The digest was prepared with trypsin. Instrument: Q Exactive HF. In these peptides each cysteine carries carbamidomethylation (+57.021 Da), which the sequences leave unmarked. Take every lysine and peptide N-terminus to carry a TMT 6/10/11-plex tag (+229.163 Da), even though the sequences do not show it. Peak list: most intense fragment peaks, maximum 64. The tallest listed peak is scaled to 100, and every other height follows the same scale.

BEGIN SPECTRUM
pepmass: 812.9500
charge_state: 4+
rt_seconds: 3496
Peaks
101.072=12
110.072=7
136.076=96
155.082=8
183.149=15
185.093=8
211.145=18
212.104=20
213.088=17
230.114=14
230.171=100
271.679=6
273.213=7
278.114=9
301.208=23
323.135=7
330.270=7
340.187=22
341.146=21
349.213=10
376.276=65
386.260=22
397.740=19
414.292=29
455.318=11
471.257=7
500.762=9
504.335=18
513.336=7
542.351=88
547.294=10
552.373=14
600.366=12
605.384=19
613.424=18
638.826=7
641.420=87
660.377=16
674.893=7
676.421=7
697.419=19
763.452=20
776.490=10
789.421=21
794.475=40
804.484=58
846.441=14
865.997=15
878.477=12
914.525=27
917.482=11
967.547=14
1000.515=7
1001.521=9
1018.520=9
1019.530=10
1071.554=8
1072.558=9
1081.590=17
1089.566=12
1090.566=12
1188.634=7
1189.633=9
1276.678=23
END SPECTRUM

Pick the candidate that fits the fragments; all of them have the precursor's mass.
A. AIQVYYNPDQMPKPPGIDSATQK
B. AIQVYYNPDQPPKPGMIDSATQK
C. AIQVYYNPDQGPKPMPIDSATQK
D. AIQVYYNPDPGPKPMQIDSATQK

(B)

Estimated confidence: 0.99
Explained peaks: y1 (376.276), y2 (504.335), y3 (605.384), y4 (676.421), y5 (763.452), y6 (878.477), y10 (1276.678), y12^2+ (865.997), y13^2+ (914.525), b1 (301.208), b2 (414.292), b3 (542.351), b4 (641.420), b5 (804.484), b6 (967.547), b7 (1081.590), a1 (273.213), a4 (613.424), a5 (776.490), int(PG) (155.082), int(PD-28) (185.093), int(NP) (212.104), int(PD) (213.088), int(TQ) (230.114), int(YN) (278.114), int(PDQ) (341.146), int(PK) (455.318), int(PPK) (552.373), imm(Q) (101.072), imm(Y) (136.076), tag ion (230.171)